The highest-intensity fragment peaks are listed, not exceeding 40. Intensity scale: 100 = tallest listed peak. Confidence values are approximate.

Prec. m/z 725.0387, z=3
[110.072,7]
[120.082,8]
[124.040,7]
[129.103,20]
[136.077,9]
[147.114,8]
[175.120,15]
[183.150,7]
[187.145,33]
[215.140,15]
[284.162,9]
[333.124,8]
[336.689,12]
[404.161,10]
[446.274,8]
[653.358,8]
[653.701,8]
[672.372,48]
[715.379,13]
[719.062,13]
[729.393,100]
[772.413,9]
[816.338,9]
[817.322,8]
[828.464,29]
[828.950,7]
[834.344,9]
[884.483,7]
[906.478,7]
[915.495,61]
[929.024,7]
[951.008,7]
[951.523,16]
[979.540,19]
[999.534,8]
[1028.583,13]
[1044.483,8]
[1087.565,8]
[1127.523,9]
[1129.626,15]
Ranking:
1. GM[Oxidation]QATNTGGPITISVGPETLGR (confident)
Mods: oxidation on M2; Calculated mass: 2172.0845 Da; Protein match: ATP synthase subunit beta (atpD, A0A8S0XAE2); Residues: 68-89; Protein's organism: Acididesulfobacillus acetoxydans
Assignments:
[110.072,7] [none]
[120.082,8] [none]
[124.040,7] [none]
[129.103,20] [none]
[136.077,9] [none]
[147.114,8] [none]
[175.120,15] [y1]
[183.150,7] [none]
[187.145,33] [internal-IT-CO]
[215.140,15] [internal-IT]
[284.162,9] [none]
[333.124,8] [b3]
[336.689,12] [y6++]
[404.161,10] [b4]
[446.274,8] [y4]
[653.358,8] [none]
[653.701,8] [none]
[672.372,48] [y6]
[715.379,13] [none]
[719.062,13] [none]
[729.393,100] [y7]
[772.413,9] [none]
[816.338,9] [b9-H2O]
[817.322,8] [b9-NH3]
[828.464,29] [y8]
[828.950,7] [none]
[834.344,9] [b9]
[884.483,7] [none]
[906.478,7] [none]
[915.495,61] [y9]
[929.024,7] [none]
[951.008,7] [none]
[951.523,16] [none]
[979.540,19] [none]
[999.534,8] [none]
[1028.583,13] [y10]
[1044.483,8] [b11]
[1087.565,8] [none]
[1127.523,9] [b12-H2O]
[1129.626,15] [y11]

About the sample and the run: Origin (species): Acididesulfobacillus acetoxydans. The sample: strain: DSM 29876; material: cells; medium: anoxic basal medium with glycerol and yeast extract; time: mid-exponential phase; treatment: sulfate as electron acceptor (20 mM sulfate). Digest: trypsin. Acquisition: HCD on Orbitrap Exploris 480.